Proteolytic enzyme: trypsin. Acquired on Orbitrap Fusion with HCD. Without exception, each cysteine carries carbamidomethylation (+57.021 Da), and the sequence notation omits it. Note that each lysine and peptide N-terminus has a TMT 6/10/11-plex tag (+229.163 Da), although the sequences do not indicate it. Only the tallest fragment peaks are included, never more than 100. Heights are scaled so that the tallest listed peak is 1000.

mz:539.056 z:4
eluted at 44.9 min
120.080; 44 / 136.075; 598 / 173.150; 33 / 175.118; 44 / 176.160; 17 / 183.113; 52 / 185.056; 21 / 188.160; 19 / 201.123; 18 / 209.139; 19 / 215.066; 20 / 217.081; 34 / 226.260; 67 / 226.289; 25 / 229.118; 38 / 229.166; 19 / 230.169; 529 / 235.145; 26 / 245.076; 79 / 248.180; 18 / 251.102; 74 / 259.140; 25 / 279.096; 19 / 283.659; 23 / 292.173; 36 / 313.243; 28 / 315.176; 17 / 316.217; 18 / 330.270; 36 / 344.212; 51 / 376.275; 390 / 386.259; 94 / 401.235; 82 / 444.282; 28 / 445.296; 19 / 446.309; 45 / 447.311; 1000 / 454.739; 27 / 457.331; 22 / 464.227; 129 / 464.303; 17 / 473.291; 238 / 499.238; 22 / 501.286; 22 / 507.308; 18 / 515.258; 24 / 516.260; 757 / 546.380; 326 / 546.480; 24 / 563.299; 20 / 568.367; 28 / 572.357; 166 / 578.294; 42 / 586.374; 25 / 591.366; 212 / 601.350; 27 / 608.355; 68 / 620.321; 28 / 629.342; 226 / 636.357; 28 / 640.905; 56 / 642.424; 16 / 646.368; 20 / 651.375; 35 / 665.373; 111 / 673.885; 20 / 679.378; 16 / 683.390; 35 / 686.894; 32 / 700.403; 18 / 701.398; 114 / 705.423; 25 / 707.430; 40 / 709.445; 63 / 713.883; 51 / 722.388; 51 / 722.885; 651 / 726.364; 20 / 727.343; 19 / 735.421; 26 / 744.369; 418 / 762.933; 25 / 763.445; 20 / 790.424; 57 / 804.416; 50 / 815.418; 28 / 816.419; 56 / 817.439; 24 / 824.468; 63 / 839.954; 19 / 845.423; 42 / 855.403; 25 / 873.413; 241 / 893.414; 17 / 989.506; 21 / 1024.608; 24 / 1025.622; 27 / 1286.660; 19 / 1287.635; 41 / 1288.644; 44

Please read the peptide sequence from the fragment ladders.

Precursor m/z 539.056 at 4+ works out to 2152.195 Da neutral mass.

Here is the y series, read from the C-terminus and starting from water plus a proton (19.018):
y1 376.275: +357.257 = K(+229.16)
y2 447.311: +71.036 = A
y3 546.380: +99.069 = V
y4 709.445: +163.065 = Y
y5 824.468: +115.023 = D
Mass difference, last y ion to MH+: 1328.73 = unidentified residues

Reading from the N-terminal end, the b series starts at a proton (1.007):
b1 344.212: +343.205 = N with the terminal +229.16
b2 401.235: +57.023 = G
b3 516.260: +115.025 = D
b4 629.342: +113.082 = L/I
b5 744.369: +115.027 = D
b6 873.413: +129.044 = E

b 873.413 plus y 824.468 differs from the neutral mass plus two protons by 456.33 = possibly K(+229.16) + V

So far the sequence reads NGDLDE<gap 456.33>DYVAK, with masses in place of the unread parts. L = Leu or Ile.

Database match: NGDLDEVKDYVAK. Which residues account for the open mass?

Gap 456.33 -> VK(tmt) (456.326)
Whole peptide: calculated 2152.198 Da, measured 2152.195.

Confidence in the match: high, 99%
Interpreted peaks:
376.275: y1
447.311: y2
546.380: y3
709.445: y4
824.468: y5
591.366: y6^2+
640.905: y7^2+
705.423: y8^2+
762.933: y9^2+
344.212: b1
401.235: b2
516.260: b3
629.342: b4
744.369: b5
873.413: b6
665.373: b8^2+
722.885: b9^2+
804.416: b10^2+
499.238: b3-17
726.364: b5-18
727.343: b5-17
855.403: b6-18
713.883: b9-18^2+
316.217: a1
601.350: a4
845.423: a6
201.123: DL-28 internal
217.081: DE-28 internal
229.118: DL internal
245.076: DE internal
251.102: DY-28 internal
279.096: DY internal
445.296: KD-28 internal
457.331: VK internal
473.291: KD internal
568.367: EVK-18 internal
572.357: VKD internal
586.374: EVK internal
636.357: KDY internal
701.398: DEVK internal
735.421: VKDY internal
136.075: Y immonium
230.169: whole tag